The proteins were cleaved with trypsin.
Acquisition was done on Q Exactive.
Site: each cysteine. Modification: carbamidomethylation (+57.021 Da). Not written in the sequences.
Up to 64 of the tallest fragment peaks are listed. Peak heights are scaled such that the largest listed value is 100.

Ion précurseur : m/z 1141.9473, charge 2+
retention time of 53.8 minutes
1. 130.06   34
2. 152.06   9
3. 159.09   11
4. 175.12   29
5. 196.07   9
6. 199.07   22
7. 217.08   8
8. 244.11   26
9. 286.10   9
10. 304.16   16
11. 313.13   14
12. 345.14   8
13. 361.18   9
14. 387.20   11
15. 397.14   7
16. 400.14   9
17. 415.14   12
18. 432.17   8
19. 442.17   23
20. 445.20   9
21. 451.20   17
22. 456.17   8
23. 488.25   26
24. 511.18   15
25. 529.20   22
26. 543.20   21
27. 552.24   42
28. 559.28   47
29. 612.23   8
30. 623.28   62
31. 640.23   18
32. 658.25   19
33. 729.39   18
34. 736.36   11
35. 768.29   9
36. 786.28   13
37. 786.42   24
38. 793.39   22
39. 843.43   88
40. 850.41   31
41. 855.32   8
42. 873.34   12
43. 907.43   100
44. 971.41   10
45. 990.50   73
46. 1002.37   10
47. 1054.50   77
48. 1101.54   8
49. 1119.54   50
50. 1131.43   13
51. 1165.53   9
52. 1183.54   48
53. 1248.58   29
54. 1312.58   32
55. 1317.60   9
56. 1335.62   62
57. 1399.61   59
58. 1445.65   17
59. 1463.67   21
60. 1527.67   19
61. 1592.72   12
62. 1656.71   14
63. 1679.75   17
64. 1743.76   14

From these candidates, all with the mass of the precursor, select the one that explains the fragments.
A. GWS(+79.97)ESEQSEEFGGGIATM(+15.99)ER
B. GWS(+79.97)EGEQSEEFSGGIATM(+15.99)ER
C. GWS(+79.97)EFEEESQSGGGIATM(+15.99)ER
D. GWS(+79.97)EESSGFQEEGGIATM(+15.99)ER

Selected: A, GWS(+79.97)ESEQSEEFGGGIATM(+15.99)ER.

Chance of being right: 95%
Also possible: GWSES(+79.97)EQSEEFGGGIATM(+15.99)ER (confidence 5%)
Identified fragments for the leading candidate: 159.09 immonium W | 175.12 y1 | 199.07 int ES-H2O | 217.08 int ES | 244.11 b2 | 304.16 y2 | 313.13 b3-H3PO4 | 345.14 int SEQ | 387.20 y3-CH4SO | 432.17 int SEQS | 442.17 b4-H3PO4 | 451.20 y3 | 488.25 y4-CH4SO | 529.20 b5-H3PO4 | 552.24 y4 | 559.28 y5-CH4SO | 623.28 y5 | 658.25 b6-H3PO4 | 729.39 y7-CH4SO | 736.36 y6 | 793.39 y7 | 843.43 y9-CH4SO | 850.41 y8 | 873.34 b8-H3PO4 | 907.43 y9 | 971.41 y18-H3PO4++ | 990.50 y10-CH4SO | 1002.37 b9-H3PO4 | 1054.50 y10 | 1119.54 y11-CH4SO | 1131.43 b10-H3PO4 | 1165.53 y11-H2O | 1183.54 y11 | 1248.58 y12-CH4SO | 1312.58 y12 | 1335.62 y13-CH4SO | 1399.61 y13 | 1463.67 y14-CH4SO | 1527.67 y14 | 1592.72 y15-CH4SO | 1656.71 y15 | 1679.75 y16-CH4SO | 1743.76 y16